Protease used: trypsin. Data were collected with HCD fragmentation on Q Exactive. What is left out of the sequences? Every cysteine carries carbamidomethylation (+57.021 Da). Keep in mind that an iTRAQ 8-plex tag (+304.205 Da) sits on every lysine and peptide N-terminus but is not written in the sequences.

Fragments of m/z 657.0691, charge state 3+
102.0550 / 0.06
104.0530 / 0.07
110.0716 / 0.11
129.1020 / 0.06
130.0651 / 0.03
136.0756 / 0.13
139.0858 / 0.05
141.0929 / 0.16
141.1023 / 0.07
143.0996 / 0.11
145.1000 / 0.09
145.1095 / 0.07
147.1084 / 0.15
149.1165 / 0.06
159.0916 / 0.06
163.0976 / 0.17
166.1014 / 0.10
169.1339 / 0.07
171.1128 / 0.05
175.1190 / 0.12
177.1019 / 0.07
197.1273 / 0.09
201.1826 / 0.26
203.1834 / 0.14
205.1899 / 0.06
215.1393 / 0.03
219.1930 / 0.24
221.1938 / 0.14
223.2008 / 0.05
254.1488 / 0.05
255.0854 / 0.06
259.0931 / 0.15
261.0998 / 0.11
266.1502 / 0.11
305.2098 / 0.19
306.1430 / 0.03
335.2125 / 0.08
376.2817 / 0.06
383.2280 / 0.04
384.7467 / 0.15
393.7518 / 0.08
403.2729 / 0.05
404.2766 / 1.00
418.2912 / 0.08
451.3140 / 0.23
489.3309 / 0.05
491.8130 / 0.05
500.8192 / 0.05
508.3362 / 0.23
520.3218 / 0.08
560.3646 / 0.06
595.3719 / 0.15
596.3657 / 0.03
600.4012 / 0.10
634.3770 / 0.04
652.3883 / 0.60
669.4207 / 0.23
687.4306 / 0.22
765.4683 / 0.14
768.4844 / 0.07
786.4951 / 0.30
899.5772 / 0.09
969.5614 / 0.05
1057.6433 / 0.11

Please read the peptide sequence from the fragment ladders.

A neutral mass of 1968.185 Da follows from the precursor at m/z 657.0691 with charge 3+.

Start at 19.018 (water plus a proton) and follow the y series from the C-terminus:
y1 451.3140: +432.2962 = K(+304.21)
y2 508.3362: +57.0222 = G
y3 595.3719: +87.0357 = S
y4 652.3883: +57.0164 = G
y5 765.4683: +113.0800 = L/I
y7 969.5614: +204.0931 = a gap consistent with F + G
MH+ exceeds the last y ion by 999.63, corresponding to a gap (residues unknown)

b fragments, read from the N-terminus, starting with one proton (1.007):
b1 404.2766: +403.2693 = V with the terminal +304.21
b3 600.4012: +196.1246 = a gap consistent with P + V
b4 687.4306: +87.0294 = S
b5 786.4951: +99.0645 = V
b6 899.5772: +113.0821 = L/I
b8 1057.6433: +158.0661 = a gap consistent with A + S, or G + T

From b 899.5772, y 969.5614 and the neutral mass: 101.06 = T
From b 1057.6433, y 969.5614 and the neutral mass: 57.00 = G
From b 1057.6433, y 765.4683 and the neutral mass: 147.09 = F

Combined: V<gap 196.1246>SVLTGFLGSGK. These steps give only the mass of each gap. L = Leu or Ile.

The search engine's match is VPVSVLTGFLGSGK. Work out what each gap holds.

196.1246: PV, 196.121 by calculation
Its calculated mass is 1968.187 Da, and the precursor gives 1968.185.

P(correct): 99%
Annotation:
404.2766  b_1
652.3883  y_4
786.4951  b_5
669.4207  b_4-H2O
451.3140  y_1
508.3362  y_2
687.4306  b_4
305.2098  tag ion
595.3719  y_3
765.4683  y_5
1057.6433  b_8
600.4012  b_3
899.5772  b_6
197.1273  PV internal
768.4844  b_5-H2O
169.1339  PV-CO internal
376.2817  a_1
171.1128  LG internal
969.5614  y_7
383.2280  PVSV internal
634.3770  y_4-H2O
215.1393  LT internal
306.1430  TGF internal